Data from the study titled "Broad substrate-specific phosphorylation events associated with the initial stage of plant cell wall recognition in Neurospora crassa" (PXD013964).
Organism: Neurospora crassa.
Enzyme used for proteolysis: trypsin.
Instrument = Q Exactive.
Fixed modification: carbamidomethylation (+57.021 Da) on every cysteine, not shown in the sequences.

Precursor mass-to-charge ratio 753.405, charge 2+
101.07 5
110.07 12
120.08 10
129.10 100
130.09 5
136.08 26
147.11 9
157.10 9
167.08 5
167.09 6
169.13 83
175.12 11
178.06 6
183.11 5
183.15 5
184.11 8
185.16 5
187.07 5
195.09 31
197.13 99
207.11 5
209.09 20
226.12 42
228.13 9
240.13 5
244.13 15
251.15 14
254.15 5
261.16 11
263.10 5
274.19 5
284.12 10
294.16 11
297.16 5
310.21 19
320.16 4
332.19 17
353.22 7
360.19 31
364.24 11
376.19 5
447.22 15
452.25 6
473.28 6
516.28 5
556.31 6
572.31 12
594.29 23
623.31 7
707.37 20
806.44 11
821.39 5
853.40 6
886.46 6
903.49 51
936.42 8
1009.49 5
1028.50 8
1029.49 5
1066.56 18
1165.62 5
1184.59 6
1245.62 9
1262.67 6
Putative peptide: DKPVYPVIFDANK
Match probability: 99%
Competing matches: nothing close
Modifications: none
Calculated monoisotopic mass: 1504.7926 Da
Share of listed intensity explained: 50%
Bond coverage: 11 of 12
Species: Neurospora crassa
Observed mass: 1504.795 Da
Order not fixed by the main ion series: D1-K2
Annotated peaks: [(120.08, "immonium F"), (129.10, "y1-H2O"), (130.09, "y1-NH3"), (136.08, "immonium Y"), (147.11, "y1"), (226.12, "b2-H2O"), (244.13, "b2"), (261.16, "y2"), (310.21, "int(PVI)"), (332.19, "y3"), (360.19, "int(PVY)"), (376.19, "int(IFD)"), (447.22, "y4"), (452.25, "y8^2"), (473.28, "int(YPVI)"), (556.31, "int(PVYPV)"), (572.31, "int(PVIFD)"), (594.29, "y5"), (707.37, "y6"), (806.44, "y7"), (886.46, "y8-NH3"), (903.49, "y8"), (1066.56, "y9"), (1165.62, "y10"), (1262.67, "y11")]